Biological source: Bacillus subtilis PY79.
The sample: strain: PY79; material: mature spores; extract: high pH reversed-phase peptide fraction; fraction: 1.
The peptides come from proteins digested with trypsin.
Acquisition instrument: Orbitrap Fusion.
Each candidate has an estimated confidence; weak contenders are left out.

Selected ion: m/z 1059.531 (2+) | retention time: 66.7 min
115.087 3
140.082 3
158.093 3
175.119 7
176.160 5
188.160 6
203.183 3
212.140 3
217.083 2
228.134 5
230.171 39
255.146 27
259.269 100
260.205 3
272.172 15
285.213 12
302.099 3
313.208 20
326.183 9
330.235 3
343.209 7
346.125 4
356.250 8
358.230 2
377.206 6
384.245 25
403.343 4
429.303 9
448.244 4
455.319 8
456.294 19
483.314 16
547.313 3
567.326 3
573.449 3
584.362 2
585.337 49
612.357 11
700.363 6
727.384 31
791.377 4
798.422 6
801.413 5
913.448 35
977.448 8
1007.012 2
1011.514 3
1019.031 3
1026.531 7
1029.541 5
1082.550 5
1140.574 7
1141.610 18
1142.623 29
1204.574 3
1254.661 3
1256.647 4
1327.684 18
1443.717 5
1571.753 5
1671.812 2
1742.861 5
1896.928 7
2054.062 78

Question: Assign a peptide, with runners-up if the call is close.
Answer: (+229.16)-M(+15.99)AVEDADLNITDEIAPR (prob. 99%)

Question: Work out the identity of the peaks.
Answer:
158.093	y1-NH3
175.119	y1
230.171	intact tag
255.146	y2-NH3
272.172	y2
302.099	DAD internal
326.183	y3-NH3
343.209	y3
346.125	TDE internal
377.206	b1
384.245	b2-CH4SO
448.244	b2
456.294	y4
483.314	b3-CH4SO
547.313	b3
567.326	y5-H2O
585.337	y5
612.357	b4-CH4SO
700.363	y6
727.384	b5-CH4SO
791.377	b5
798.422	b6-CH4SO
801.413	y7
913.448	b7-CH4SO
977.448	b7
1011.514	y9-NH3
1026.531	b8-CH4SO
1140.574	b9-CH4SO
1204.574	b9
1256.647	y11
1327.684	y12
1571.753	y14